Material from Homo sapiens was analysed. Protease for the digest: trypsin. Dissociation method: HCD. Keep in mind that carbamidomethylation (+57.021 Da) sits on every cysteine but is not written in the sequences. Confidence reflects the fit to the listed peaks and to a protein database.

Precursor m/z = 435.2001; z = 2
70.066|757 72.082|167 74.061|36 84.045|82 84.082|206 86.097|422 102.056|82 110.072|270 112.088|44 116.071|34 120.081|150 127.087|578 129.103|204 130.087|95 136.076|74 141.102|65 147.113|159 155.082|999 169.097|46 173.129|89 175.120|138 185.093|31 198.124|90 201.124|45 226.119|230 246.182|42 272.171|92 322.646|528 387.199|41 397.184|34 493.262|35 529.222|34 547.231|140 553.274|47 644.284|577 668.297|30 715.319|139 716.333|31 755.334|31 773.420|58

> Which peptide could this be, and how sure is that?
1. GPAPCDRP, near certain

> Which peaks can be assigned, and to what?
70.066 [immonium P] | 112.088 [immonium R-NH3] | 116.071 [y1] | 127.087 [a2] | 141.102 [internal PA-CO] | 155.082 [b2] | 169.097 [internal PA] | 198.124 [a3] | 226.119 [b3] | 272.171 [y2] | 322.646 [y5^2] | 387.199 [y3] | 529.222 [y4-H2O] | 547.231 [y4] | 644.284 [y5] | 715.319 [y6]

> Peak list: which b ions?
b2 and b3.

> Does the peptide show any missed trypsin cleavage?
No missed cleavages.

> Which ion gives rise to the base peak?
Ion: b2. m/z: 155.082. Corresponds to the first 2 residues (GP), charge 1+.